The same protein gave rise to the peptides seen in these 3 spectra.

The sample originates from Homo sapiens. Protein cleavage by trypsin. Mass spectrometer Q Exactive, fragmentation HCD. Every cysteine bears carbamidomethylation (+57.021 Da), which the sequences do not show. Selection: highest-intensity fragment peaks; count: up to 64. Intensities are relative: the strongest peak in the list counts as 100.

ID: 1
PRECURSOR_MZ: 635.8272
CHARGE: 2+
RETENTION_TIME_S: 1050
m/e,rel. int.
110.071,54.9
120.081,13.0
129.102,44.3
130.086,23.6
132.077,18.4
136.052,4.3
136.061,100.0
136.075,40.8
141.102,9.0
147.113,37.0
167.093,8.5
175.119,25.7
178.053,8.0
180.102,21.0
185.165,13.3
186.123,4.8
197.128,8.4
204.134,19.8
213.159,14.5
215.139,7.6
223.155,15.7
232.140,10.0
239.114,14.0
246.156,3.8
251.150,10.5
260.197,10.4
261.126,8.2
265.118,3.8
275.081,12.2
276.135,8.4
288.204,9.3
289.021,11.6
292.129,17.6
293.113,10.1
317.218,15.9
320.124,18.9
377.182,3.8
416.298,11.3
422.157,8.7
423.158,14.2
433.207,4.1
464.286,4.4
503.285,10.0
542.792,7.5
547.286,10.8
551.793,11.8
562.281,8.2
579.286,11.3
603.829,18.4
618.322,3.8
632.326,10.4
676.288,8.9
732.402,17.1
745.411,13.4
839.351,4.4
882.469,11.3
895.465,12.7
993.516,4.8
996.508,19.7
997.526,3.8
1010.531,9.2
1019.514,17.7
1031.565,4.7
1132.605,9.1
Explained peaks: 110.071 H immonium | 129.102 y1-H2O | 130.086 y1-NH3 | 147.113 y1 | 197.128 b2-CH4SO | 260.197 y2 | 261.126 b2 | 317.218 y3 | 503.285 y5 | 547.286 y10-CH4SO++ | 579.286 y10++ | 603.829 prec-CH4SO++ | 632.326 y6 | 745.411 y7 | 882.469 y8 | 1010.531 y9
First choice: IM(ox)QHLEGEGLK (prob. 0.99)

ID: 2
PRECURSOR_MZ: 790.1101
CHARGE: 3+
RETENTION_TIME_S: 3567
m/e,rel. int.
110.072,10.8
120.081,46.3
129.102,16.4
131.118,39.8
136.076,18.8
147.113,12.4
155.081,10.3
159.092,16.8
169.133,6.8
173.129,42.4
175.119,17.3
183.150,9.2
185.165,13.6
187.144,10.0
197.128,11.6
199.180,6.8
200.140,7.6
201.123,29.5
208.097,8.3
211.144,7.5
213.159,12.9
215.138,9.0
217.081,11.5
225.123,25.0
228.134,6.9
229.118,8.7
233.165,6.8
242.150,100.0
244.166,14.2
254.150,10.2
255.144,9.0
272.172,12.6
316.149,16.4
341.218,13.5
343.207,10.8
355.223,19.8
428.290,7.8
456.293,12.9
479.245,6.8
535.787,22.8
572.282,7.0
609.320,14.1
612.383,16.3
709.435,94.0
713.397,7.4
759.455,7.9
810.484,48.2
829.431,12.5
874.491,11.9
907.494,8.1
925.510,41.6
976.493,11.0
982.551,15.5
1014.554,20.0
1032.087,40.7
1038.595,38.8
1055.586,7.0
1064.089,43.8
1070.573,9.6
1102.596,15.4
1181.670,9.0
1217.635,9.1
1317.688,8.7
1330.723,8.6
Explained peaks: 120.081 F immonium | 155.081 internal-PG | 175.119 y1 | 183.150 internal-PL-CO | 185.165 internal-VL-CO | 200.140 internal-QV-CO | 201.123 internal-LD-CO | 211.144 internal-PL | 213.159 internal-VL | 217.081 internal-SE | 225.123 b2-NH3 | 228.134 internal-QV | 229.118 internal-LD | 242.150 b2 | 254.150 internal-PGV | 255.144 y2-NH3 | 272.172 y2 | 316.149 internal-VSE | 341.218 b3 | 343.207 y3 | 355.223 y7++ | 456.293 y4 | 535.787 b9++ | 609.320 b10++ | 612.383 y6 | 709.435 y7 | 713.397 b6 | 810.484 y8 | 925.510 y9 | 982.551 y18-CH4SO++ | 1014.554 y18++ | 1032.087 y19-CH4SO++ | 1038.595 y10 | 1064.089 y19++ | 1070.573 b9 | 1217.635 b10 | 1330.723 b11
First choice: IQVSERPLM(ox)FLLDTPGVLAPR (prob. 0.99)

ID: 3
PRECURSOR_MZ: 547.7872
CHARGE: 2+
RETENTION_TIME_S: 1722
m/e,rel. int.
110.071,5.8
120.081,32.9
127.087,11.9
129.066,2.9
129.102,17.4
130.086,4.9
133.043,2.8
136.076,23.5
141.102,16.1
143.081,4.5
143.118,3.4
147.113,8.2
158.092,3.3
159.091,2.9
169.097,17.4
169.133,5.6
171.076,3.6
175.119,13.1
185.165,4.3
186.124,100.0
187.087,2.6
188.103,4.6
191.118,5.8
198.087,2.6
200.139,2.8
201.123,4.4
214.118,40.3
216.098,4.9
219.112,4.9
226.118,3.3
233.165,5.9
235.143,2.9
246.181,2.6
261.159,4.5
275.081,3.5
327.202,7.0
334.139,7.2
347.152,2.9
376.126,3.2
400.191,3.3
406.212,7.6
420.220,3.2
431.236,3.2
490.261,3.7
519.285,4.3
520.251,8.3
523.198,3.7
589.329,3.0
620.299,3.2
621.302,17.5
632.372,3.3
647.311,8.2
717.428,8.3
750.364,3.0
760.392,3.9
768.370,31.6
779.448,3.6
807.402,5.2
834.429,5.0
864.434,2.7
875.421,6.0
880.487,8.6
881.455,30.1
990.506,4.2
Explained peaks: 120.081 F immonium | 129.102 y1-H2O | 130.086 y1-NH3 | 133.043 C(cam) immonium | 147.113 y1 | 186.124 a2 | 188.103 internal-TN-CO | 198.087 internal-TN-H2O | 214.118 b2 | 216.098 internal-TN | 233.165 internal-IF-CO | 246.181 y2 | 261.159 internal-IF | 275.081 internal-NC | 327.202 b3 | 376.126 internal-TNC | 406.212 y3 | 520.251 y4 | 523.198 internal-FTNC | 621.302 y5 | 750.364 y6-H2O | 768.370 y6 | 864.434 y7-NH3 | 881.455 y7
First choice: NVIFTNCVK (prob. 0.99)
Another precursor seems to contribute: FADLSEAANR, 2+, precursor 547.27. Ions: 175.119 y1 | 219.112 b2 | 334.139 b3 | 431.236 y4 | 647.311 y6 | 760.392 y7 | 875.421 y8

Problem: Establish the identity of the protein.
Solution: Mitochondrial ribosome-associated GTPase 1 (MTG1, Q9BT17).

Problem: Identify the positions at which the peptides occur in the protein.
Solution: IMQHLEGEGLK (96-106), NVIFTNCVK (107-115), IQVSERPLMFLLDTPGVLAPR (190-210).

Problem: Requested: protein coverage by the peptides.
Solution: Together they cover 41 out of 334 residues (12%).